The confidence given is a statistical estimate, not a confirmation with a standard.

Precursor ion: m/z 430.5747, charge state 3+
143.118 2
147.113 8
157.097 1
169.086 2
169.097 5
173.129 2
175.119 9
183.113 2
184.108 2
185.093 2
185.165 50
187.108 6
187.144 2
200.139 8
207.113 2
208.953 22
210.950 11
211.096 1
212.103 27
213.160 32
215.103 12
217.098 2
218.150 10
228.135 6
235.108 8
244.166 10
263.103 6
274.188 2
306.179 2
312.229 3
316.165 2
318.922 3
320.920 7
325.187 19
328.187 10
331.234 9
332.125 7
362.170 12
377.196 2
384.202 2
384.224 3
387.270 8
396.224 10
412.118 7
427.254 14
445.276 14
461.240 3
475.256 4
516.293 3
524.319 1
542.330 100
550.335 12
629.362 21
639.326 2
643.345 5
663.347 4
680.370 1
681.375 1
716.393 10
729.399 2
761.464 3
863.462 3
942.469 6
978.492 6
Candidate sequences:
#1 VIVDFSSPNIAK (prob. 99%)
Modified residues: none
Chemical formula: C59H96N14O18
Theoretical neutral mass: 1288.7027 Da
Error: -0.3 ppm
Explained intensity: 74%
Protein: Arginine--tRNA ligase, cytoplasmic (Rars1, Q9D0I9)
Protein positions: 194-205
Neutral mass: 1288.702 Da
Annotated peaks:
143.118 2 unassigned
147.113 8 y(1)
157.097 1 SP-28 internal
169.086 2 unassigned
169.097 5 unassigned
173.129 2 unassigned
175.119 9 unassigned
183.113 2 unassigned
184.108 2 PN-28 internal
185.093 2 SP internal
185.165 50 a(2)
187.108 6 VD-28 internal
187.144 2 unassigned
200.139 8 y(2)-18
207.113 2 FS-28 internal
208.953 22 unassigned
210.950 11 unassigned
211.096 1 unassigned
212.103 27 PN internal
213.160 32 b(2)
215.103 12 VD internal
217.098 2 FS-18 internal
218.150 10 y(2)
228.135 6 NI internal
235.108 8 FS internal
244.166 10 unassigned
263.103 6 DF internal
274.188 2 unassigned
306.179 2 y(6)-18(2+)
312.229 3 b(3)
316.165 2 unassigned
318.922 3 unassigned
320.920 7 unassigned
325.187 19 PNI internal
328.187 10 IVD internal
331.234 9 y(3)
332.125 7 unassigned
362.170 12 VDF internal
377.196 2 unassigned
384.202 2 unassigned
384.224 3 unassigned
387.270 8 unassigned
396.224 10 PNIA internal
412.118 7 unassigned
427.254 14 b(4)
445.276 14 y(4)
461.240 3 unassigned
475.256 4 IVDF internal
516.293 3 unassigned
524.319 1 unassigned
542.330 100 y(5)
550.335 12 unassigned
629.362 21 y(6)
639.326 2 unassigned
643.345 5 b(6)-18
663.347 4 unassigned
680.370 1 unassigned
681.375 1 unassigned
716.393 10 y(7)
729.399 2 unassigned
761.464 3 unassigned
863.462 3 y(8)
942.469 6 unassigned
978.492 6 y(9)

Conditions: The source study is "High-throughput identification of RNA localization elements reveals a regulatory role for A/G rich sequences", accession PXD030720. Species: Mus musculus. Conditions of this sample: material: RNA pull-down eluate from differentiated neuronal cell lysate; extract: desthiobiotinylated RNA affinity purification. Protease for the digest: trypsin. MS used: Q Exactive HF. Fragments with a clear isotope pattern were recalculated as singly charged ions.